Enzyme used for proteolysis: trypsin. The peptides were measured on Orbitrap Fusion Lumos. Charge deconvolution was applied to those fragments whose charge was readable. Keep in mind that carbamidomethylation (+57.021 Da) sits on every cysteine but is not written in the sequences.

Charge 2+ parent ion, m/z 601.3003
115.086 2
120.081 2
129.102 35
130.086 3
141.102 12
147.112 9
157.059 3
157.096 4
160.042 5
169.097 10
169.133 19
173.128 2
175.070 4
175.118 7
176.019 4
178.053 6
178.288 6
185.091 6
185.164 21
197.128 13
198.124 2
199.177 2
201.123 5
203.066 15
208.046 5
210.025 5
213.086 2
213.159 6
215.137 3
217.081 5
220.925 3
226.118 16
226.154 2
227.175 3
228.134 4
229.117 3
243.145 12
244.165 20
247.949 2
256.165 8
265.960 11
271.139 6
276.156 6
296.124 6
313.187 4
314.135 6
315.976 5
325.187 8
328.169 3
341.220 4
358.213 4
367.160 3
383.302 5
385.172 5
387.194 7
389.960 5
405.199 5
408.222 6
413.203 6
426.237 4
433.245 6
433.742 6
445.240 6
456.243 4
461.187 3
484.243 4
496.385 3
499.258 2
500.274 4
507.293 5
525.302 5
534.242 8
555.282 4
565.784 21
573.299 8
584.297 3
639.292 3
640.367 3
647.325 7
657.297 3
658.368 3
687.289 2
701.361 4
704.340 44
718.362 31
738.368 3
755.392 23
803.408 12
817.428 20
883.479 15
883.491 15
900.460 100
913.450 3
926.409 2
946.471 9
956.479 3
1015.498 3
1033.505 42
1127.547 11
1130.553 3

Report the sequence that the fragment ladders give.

In neutral form, the 2+ precursor at m/z 601.3003 has a mass of 1200.586 Da.

From a start of water plus a proton (19.018), the y ions read from the C-terminal end:
y1 147.112: +128.094 = K
y2 276.156: +129.044 = E
y3 405.199: +129.043 = E
y4 534.242: +129.043 = E
y5 647.325: +113.083 = L/I
y6 718.362: +71.037 = A
y7 817.428: +99.066 = V
y8 946.471: +129.043 = E
y9 1033.505: +87.034 = S
y10 1130.553: +97.048 = P
From: last y ion; to: whole peptide (MH+); difference: 71.04 = A

For the b series, read from the N-terminus and start from a proton (1.007):
b2 169.097: +168.090 = a gap that fits A + P (order open)
b4 385.172: +216.075 = a gap that fits D + T, or E + S (order open)
b5 484.243: +99.071 = V
b6 555.282: +71.039 = A

The matched peptide reads APSEVAIEEEK and has a calculated mass of 1200.587 Da. The ladders do not distinguish L from I.

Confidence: firm
Peak assignments: 147.112 [y(1)] | 276.156 [y(2)] | 405.199 [y(3)] | 534.242 [y(4)] | 647.325 [y(5)] | 718.362 [y(6)] | 817.428 [y(7)] | 946.471 [y(8)] | 1033.505 [y(9)] | 1130.553 [y(10)] | 565.784 [y(10)++] | 169.097 [b(2)] | 385.172 [b(4)] | 484.243 [b(5)] | 555.282 [b(6)] | 129.102 [y(1)-H2O] | 130.086 [y(1)-NH3] | 1015.498 [y(9)-H2O] | 367.160 [b(4)-H2O] | 141.102 [a(2)] | 228.134 [a(3)] | 456.243 [a(5)] | 296.124 [int(PSE-H2O)] | 314.135 [int(PSE)] | 413.203 [int(PSEV)]